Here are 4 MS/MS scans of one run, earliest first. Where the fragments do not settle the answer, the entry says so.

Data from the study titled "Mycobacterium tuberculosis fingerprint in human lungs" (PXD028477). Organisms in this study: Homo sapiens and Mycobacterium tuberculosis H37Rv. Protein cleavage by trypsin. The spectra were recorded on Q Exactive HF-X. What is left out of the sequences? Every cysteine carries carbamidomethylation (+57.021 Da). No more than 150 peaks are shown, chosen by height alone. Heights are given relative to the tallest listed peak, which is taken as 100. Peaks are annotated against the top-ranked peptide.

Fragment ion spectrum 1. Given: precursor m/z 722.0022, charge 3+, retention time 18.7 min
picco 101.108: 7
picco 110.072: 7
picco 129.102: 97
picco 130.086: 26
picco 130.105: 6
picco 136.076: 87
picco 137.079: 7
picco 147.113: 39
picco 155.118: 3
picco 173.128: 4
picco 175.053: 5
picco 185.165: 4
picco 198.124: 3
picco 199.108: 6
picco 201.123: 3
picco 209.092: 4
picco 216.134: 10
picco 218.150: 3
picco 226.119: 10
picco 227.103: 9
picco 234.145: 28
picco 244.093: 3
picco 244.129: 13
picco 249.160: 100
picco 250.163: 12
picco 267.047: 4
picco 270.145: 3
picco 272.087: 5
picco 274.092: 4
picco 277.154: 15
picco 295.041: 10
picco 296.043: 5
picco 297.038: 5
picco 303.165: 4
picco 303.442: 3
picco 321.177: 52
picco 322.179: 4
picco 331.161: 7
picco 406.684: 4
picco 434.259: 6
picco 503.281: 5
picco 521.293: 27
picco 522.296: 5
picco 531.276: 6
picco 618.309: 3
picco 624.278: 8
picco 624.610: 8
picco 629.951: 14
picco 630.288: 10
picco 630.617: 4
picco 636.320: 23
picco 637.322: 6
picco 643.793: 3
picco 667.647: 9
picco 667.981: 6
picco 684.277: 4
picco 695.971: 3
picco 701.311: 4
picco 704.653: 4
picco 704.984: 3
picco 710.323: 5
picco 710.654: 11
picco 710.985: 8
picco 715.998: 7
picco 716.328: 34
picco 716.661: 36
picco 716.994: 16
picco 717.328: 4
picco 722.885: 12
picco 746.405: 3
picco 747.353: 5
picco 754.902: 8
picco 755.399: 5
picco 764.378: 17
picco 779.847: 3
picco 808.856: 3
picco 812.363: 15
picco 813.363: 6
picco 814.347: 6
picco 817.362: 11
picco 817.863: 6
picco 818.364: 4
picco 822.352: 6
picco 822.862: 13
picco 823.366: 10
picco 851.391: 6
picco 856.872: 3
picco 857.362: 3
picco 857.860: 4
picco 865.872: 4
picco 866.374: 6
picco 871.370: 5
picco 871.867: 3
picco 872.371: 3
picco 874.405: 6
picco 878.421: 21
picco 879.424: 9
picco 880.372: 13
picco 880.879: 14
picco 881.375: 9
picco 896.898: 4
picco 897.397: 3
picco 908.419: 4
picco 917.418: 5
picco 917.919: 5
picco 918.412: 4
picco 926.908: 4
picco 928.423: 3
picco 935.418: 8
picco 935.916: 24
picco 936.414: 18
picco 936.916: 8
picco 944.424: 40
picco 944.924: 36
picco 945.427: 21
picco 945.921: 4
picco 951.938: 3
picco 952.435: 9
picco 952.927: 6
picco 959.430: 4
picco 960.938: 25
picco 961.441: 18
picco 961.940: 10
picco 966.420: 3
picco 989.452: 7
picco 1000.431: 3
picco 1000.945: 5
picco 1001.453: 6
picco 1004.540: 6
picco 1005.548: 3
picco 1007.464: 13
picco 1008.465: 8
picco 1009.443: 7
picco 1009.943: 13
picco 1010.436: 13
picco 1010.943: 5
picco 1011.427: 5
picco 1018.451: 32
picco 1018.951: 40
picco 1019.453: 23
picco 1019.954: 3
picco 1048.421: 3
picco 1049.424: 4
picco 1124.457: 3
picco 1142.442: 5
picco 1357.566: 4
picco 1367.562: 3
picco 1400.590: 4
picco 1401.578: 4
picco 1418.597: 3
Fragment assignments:
147.113: y(1) +K
234.145: y(2) +S
321.177: y(3) +S
434.259: y(4) +I
521.293: y(5) +S
636.320: y(6) +D
764.378: y(7) +Q
817.362: y(14)^2
531.276: b(5)
822.352: b(14)^2
865.872: b(15)^2 +S
1009.443: b(18)^2 +ISS
129.102: y(1)-H2O
130.086: y(1)-NH3
216.134: y(2)-H2O
303.165: y(3)-H2O
503.281: y(5)-H2O
618.309: y(6)-H2O
747.353: y(7)-NH3
808.856: y(14)-NH3^2
1007.464: b(9)-H2O
856.872: b(15)-H2O^2
857.362: b(15)-NH3^2
1000.431: b(18)-H2O^2
1000.945: b(18)-NH3^2
715.998: parent-H2O^3
716.328: parent-NH3^3
101.108: immonium K
110.072: immonium H
130.105: y(1)-H2O M+1
322.179: y(3) M+1
522.296: y(5) M+1
637.322: y(6) M+1
716.661: parent-NH3^3 M+1
716.994: parent-NH3^3 M+2
717.328: parent-NH3^3 M+3
817.863: y(14)^2 M+1
818.364: y(14)^2 M+2
857.860: b(15)-NH3^2 M+1
866.374: b(15)^2 M+1
1001.453: b(18)-NH3^2 M+1
1008.465: b(9)-H2O M+1
1009.943: b(18)^2 M+1
1010.436: b(18)^2 M+2
1010.943: b(18)^2 M+3
Match: DTSKVM(ox)N(-nh3)HICSKQDSISSK
How sure: favoured

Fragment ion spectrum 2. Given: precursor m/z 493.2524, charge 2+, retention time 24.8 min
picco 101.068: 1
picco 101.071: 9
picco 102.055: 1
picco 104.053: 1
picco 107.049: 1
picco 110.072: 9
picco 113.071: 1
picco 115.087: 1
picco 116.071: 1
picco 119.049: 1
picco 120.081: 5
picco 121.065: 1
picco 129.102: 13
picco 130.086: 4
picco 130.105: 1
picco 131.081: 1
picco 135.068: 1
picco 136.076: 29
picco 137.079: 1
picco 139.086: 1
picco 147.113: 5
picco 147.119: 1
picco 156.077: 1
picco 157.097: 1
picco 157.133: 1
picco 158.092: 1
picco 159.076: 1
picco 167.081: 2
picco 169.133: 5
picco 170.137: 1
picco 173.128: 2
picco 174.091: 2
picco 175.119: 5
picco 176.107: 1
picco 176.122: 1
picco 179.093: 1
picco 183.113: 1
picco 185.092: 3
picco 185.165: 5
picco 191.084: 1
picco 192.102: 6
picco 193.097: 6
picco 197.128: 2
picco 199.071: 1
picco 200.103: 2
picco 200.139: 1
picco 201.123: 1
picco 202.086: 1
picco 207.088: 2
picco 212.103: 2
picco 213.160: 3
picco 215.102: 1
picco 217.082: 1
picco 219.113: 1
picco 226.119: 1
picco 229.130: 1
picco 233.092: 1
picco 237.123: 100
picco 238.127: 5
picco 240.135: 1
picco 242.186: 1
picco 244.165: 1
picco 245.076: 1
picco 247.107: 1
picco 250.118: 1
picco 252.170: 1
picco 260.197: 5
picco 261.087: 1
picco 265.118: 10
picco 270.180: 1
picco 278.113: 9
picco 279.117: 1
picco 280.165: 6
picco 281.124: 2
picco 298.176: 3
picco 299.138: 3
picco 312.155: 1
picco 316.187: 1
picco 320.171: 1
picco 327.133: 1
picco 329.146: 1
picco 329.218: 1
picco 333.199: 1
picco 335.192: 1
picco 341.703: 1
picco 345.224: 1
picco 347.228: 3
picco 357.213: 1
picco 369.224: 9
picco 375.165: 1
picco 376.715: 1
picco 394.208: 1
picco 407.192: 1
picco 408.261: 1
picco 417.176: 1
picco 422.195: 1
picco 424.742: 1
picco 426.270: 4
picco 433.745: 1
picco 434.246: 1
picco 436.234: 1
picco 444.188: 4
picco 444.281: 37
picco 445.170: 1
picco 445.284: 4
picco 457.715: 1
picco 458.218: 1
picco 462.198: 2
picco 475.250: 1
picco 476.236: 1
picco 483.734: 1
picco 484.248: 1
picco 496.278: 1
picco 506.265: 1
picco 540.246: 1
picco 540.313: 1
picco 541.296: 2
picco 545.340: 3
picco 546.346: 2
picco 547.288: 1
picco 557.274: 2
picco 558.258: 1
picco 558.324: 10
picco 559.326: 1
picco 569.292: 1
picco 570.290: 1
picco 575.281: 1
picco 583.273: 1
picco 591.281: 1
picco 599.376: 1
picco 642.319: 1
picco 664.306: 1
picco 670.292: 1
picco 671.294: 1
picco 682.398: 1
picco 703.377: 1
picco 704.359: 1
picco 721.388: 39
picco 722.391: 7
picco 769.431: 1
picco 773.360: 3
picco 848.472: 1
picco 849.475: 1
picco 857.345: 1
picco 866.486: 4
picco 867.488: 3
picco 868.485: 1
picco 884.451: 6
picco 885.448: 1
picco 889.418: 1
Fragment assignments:
147.113: y(1) +K
260.197: y(2) +L
347.228: y(3) +S
444.281: y(4) +P
558.324: y(5) +N
721.388: y(6) +Y
884.451: y(7) +Y
265.118: b(2) +TY
129.102: y(1)-H2O
130.086: y(1)-NH3
242.186: y(2)-H2O
329.218: y(3)-H2O
426.270: y(4)-H2O
540.313: y(5)-H2O
541.296: y(5)-NH3
703.377: y(6)-H2O
704.359: y(6)-NH3
247.107: b(2)-H2O
237.123: a(2)
484.248: parent-H2O^2
157.097: internal PS-CO
167.081: internal PS-H2O
173.128: internal SL-CO
183.113: internal SL-H2O
185.092: internal PS
201.123: internal SL
212.103: internal NP
250.118: internal YN-CO
278.113: internal YN
280.165: internal PSL-H2O
298.176: internal PSL
299.138: internal YY-CO
327.133: internal YY
375.165: internal YNP
462.198: internal YNPS
136.076: immonium Y
130.105: y(1)-H2O M+1
137.079: immonium Y M+1
238.127: a(2) M+1
279.117: internal YN M+1
445.284: y(4) M+1
559.326: y(5) M+1
722.391: y(6) M+1
885.448: y(7) M+1
Match: TYYNPSLK
How sure: secure
Calculated mass: 984.4916 Da; Precursor mass error: -1.4 ppm

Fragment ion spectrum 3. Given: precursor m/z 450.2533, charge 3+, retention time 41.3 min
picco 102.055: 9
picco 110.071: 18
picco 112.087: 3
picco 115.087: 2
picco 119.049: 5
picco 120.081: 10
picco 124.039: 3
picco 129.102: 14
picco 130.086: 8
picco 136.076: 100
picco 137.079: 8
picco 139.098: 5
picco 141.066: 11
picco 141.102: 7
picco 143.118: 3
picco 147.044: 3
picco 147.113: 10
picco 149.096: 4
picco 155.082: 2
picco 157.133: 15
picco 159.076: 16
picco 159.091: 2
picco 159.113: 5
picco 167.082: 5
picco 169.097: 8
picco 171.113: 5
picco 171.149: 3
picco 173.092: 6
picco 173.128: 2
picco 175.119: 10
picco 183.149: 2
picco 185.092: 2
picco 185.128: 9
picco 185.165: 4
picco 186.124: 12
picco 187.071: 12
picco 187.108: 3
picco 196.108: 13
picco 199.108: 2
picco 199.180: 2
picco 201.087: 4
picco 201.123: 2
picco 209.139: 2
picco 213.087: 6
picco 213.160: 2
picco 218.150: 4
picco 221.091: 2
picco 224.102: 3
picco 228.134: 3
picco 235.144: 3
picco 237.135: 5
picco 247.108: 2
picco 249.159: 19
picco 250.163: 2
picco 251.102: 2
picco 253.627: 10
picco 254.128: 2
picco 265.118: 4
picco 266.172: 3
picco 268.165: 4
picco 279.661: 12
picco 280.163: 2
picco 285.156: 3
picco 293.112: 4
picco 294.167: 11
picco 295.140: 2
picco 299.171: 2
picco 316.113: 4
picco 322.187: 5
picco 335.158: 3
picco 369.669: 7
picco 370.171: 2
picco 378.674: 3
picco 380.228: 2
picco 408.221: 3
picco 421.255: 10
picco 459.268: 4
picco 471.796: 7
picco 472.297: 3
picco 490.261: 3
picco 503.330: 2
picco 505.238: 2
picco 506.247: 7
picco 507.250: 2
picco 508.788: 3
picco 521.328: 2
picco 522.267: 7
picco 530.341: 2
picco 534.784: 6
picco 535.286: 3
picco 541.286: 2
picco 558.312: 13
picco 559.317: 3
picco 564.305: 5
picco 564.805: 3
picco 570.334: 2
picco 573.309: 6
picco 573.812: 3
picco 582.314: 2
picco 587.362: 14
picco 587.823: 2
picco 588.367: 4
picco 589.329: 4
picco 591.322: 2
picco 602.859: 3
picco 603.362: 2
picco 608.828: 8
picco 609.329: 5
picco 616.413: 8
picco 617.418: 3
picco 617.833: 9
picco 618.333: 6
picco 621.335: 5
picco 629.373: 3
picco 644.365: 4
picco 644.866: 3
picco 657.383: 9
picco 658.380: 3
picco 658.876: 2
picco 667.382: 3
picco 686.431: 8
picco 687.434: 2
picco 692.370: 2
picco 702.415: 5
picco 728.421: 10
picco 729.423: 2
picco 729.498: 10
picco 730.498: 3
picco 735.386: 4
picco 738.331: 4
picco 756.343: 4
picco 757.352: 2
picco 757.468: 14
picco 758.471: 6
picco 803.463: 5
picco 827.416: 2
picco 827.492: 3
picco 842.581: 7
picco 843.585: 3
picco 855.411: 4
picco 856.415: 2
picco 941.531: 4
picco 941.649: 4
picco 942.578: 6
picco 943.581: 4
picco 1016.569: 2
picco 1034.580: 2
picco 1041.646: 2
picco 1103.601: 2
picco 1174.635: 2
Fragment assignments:
175.119: y(1) +R
322.187: y(2) +F
421.255: y(3) +V
558.312: y(4) +H
279.661: y(4)^2
657.383: y(5) +V
728.421: y(6) +A
827.492: y(7) +V
941.531: y(8) +N
224.102: b(3) +GS(-h2o)P
295.140: b(4) +A
408.221: b(5) +I
522.267: b(6) +N
621.335: b(7) +V
692.370: b(8) +A
1174.635: b(12)
587.823: b(12)^2
541.286: y(4)-NH3
505.238: b(6)-NH3
196.108: a(3)
380.228: a(5)
110.071: immonium H
112.087: immonium R-NH3
120.081: immonium F
280.163: y(4)^2 M+1
559.317: y(4) M+1
729.423: y(6) M+1
Match: GS(-h2o)PAINVAVHVFR
How sure: favoured

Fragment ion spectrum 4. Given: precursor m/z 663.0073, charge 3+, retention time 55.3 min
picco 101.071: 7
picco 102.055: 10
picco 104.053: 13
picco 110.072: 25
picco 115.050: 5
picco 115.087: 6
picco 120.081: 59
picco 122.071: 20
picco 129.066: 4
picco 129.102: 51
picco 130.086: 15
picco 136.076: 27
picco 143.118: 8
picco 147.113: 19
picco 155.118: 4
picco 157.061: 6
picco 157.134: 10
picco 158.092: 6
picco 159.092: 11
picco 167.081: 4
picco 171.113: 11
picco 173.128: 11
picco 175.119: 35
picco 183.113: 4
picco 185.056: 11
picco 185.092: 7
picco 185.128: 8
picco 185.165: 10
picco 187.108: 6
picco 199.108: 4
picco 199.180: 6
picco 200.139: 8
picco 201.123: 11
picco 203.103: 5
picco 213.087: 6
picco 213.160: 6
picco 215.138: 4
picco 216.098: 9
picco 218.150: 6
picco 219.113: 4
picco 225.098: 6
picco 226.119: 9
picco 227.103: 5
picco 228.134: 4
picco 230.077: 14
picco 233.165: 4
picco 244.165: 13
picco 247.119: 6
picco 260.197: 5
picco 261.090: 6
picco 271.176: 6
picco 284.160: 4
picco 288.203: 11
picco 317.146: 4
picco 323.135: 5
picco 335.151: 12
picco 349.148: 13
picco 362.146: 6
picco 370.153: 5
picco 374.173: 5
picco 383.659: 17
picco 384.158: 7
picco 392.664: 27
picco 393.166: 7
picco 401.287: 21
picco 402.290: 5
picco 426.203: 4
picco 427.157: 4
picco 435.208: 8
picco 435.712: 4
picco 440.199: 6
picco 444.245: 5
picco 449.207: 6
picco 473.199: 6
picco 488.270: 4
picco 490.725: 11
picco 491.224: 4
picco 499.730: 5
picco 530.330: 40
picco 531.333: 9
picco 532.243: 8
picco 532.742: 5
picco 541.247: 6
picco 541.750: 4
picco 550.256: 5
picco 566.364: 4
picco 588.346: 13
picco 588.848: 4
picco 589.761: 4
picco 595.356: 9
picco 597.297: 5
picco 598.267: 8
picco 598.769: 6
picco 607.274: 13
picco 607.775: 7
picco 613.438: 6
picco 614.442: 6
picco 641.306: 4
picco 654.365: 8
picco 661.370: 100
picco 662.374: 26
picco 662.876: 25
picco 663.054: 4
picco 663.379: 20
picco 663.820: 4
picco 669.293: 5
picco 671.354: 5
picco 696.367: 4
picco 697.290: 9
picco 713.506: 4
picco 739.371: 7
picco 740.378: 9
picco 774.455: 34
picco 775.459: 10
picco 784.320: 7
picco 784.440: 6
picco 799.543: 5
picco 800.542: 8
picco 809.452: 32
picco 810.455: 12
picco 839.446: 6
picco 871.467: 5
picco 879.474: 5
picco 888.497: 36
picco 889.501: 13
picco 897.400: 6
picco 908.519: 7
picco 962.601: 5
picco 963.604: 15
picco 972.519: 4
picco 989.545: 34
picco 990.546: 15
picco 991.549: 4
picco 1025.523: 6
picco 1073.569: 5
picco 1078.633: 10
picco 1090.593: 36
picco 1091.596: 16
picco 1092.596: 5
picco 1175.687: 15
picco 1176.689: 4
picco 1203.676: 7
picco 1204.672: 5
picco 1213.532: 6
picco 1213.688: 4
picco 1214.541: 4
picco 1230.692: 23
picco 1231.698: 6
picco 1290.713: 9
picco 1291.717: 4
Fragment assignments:
175.119: y(1) +R
288.203: y(2) +L
401.287: y(3) +I
530.330: y(4) +E
661.370: y(5) +M
774.455: y(6) +I
888.497: y(7) +N
989.545: y(8) +T
1090.593: y(9) +T
1203.676: y(10) +L
1290.713: y(11) +S
230.077: b(2) +NN(deam)
473.199: b(4) +KD
697.290: b(6) +SH
349.148: b(6)^2
784.320: b(7) +S
392.664: b(7)^2
897.400: b(8) +L
449.207: b(8)^2
499.730: b(9)^2 +T
550.256: b(10)^2 +T
607.274: b(11)^2 +N
158.092: y(1)-NH3
271.176: y(2)-NH3
871.467: y(7)-NH3
972.519: y(8)-NH3
1073.569: y(9)-NH3
383.659: b(7)-H2O^2
440.199: b(8)-H2O^2
490.725: b(9)-H2O^2
541.247: b(10)-H2O^2
598.267: b(11)-H2O^2
669.293: a(6)
173.128: internal SL-CO
183.113: internal SL-H2O
185.092: internal TT-H2O
200.139: internal NI-CO
201.123: internal SL
203.103: internal TT
215.138: internal LT
216.098: internal TN
225.098: internal SH
228.134: internal NI
261.090: internal ME
317.146: internal TTN
374.173: internal IME
427.157: internal DSHS
102.055: immonium E
104.053: immonium M
110.072: immonium H
384.158: b(7)-H2O^2 M+1
393.166: b(7)^2 M+1
402.290: y(3) M+1
491.224: b(9)-H2O^2 M+1
531.333: y(4) M+1
541.750: b(10)-H2O^2 M+1
598.769: b(11)-H2O^2 M+1
607.775: b(11)^2 M+1
662.374: y(5) M+1
663.379: y(5) M+2
775.459: y(6) M+1
889.501: y(7) M+1
990.546: y(8) M+1
991.549: y(8) M+2
1091.596: y(9) M+1
1092.596: y(9) M+2
1204.672: y(10) M+1
1291.717: y(11) M+1
Match: NN(deam)KDSHSLTTNIMEILR
How sure: favoured
Runners-up: N(deam)NKDSHSLTTNIMEILR (outside chance)
Taxon: Homo sapiens